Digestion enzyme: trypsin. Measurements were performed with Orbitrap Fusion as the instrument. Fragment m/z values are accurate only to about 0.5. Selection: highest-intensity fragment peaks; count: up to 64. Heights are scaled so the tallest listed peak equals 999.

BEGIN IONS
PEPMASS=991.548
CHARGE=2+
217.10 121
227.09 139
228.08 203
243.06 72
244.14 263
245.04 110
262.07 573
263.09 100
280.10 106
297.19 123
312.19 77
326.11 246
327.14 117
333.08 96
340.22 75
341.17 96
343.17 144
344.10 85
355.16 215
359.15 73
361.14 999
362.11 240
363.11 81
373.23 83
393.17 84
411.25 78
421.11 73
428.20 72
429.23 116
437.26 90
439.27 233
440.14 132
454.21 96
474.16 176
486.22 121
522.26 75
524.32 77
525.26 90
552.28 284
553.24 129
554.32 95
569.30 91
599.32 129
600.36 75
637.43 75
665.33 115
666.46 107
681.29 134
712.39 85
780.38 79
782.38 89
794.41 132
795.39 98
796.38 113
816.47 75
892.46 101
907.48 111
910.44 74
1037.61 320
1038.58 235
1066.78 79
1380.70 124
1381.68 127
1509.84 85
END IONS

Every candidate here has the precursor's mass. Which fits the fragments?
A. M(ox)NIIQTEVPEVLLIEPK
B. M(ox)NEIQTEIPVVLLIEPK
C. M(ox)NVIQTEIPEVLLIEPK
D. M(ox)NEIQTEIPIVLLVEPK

C
Matched b and y fragment ions: 8 for A, 8 for B, 10 for C and 5 for D.

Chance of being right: 0.99
Fragment ions:
244.14 y2 +PK
373.23 y3 +E
486.22 y4 +I
599.32 y5 +L
712.39 y6 +L
1037.61 y9 +PEV
1380.70 y12 +TEI
262.07 b2 +M(ox)N
361.14 b3 +V
474.16 b4 +I
227.09 y2-NH3
355.16 y3-H2O
794.41 y7-NH3
343.17 b3-H2O
333.08 a3
362.11 b3 13C
1038.58 y9 13C
1381.68 y12 13C